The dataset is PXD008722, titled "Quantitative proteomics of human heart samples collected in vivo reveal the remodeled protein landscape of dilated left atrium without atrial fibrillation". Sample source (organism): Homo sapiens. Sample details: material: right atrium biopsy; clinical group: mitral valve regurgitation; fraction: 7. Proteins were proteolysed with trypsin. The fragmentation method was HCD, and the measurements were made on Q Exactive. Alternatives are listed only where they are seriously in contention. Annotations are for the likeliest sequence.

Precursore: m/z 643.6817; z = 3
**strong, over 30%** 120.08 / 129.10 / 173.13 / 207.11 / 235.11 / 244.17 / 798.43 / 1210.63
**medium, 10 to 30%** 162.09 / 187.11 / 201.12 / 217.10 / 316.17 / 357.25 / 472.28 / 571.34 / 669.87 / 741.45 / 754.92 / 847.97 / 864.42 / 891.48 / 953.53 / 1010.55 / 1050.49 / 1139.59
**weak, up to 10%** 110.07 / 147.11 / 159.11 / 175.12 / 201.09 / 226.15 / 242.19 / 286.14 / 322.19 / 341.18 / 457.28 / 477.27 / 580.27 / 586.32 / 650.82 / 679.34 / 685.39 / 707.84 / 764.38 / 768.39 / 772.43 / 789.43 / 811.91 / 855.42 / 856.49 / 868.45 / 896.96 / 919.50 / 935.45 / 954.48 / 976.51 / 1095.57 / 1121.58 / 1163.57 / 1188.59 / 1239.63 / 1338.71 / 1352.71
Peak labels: 120.08 immonium F, 129.10 y1-H2O, 147.11 y1, 159.11 int(SV-CO), 187.11 int(SV), 201.09 int(AE), 207.11 a2, 217.10 b2-H2O, 226.15 y2-H2O, 235.11 b2, 242.19 int(LK), 244.17 y2, 286.14 int(DVA), 316.17 b3-H2O, 357.25 y3, 472.28 y4, 477.27 y9^2, 571.34 y5, 669.87 y13^2, 741.45 y7, 754.92 y15^2, 789.43 y16-H2O^2, 798.43 y16^2, 847.97 y17^2, 891.48 y18^2, 953.53 y9, 976.51 b10, 1010.55 y10, 1121.58 y11-H2O, 1139.59 y11, 1188.59 b12, 1210.63 y12, 1338.71 y13
Match: FSVSGLKAEGPDVAVDLPK
Probability correct: 0.99
Other possibilities: none in contention
Monoisotopic mass: 1928.0255 Da
Precursor mass error: -1.2 ppm
Matched intensity: 72%
Backbone bonds with an ion: 15 of 18
Protein: Neuroblast differentiation-associated protein AHNAK (AHNAK, Q09666)
Location: 3482-3500
Protein's organism: Homo sapiens
Neutral mass: 1928.023 Da
Residues whose order the peaks leave open: G5-L6, P11-D12, V13-A14
Further peaks fit a co-eluting peptide: SLAELGGHLDQQVEEFR, 3+, precursor 643.32. Ions: 175.12 y1, 201.12 b2, 322.19 y2, 580.27 y4, 679.34 y5, 935.45 y7, 1050.49 y8, 1163.57 y9